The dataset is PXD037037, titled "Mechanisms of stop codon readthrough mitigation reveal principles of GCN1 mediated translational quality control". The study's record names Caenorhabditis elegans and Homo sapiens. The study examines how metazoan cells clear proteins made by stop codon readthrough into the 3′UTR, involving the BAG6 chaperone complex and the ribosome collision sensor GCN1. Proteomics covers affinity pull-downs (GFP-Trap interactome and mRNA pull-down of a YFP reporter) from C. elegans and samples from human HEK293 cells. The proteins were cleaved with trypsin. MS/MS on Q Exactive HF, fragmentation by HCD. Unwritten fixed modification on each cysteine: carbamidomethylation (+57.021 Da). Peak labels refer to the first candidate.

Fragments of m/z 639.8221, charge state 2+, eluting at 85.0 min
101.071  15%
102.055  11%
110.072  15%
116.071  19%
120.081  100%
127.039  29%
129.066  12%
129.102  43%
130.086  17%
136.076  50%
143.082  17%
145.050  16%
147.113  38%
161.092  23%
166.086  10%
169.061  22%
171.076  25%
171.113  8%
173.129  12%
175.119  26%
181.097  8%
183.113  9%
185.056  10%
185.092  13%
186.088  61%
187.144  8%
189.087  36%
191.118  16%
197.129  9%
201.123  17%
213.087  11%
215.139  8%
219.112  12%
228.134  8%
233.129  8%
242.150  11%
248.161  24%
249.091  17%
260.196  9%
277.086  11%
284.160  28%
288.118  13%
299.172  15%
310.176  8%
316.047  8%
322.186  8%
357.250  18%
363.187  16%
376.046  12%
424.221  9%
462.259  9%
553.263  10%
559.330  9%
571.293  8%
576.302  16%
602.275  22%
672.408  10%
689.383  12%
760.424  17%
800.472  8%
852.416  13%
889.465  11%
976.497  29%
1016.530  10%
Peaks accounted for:
- 186.09: b2
- 136.08: immonium Y
- 129.10: y1-18
- 147.11: y1
- 169.06: b2-17
- 130.09: y1-17
- 101.07: immonium Q
- 299.17: b3
- 852.42: y7
- 102.06: immonium E
- 553.26: y4
- 424.22: y3
- 310.18: y2
Match: GQLQDALENYK (very high, 99%)
Modifications: none | Formula: C55H87N15O20 | Explained intensity: 28% | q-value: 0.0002 | Protein: UDP-N-acetylglucosamine--peptide N-acetylglucosaminyltransferase (ogt-1, O18158) | Measured neutral mass: 1277.630 Da
Probably co-isolated: STLSEALNVDTK, charge 2, m/z 639.33; its peaks: b2 189.09, y2 248.16, y3 363.19, y4 462.26, y5 576.30, y6 689.38, y7 760.42, y8 889.47, y9 976.50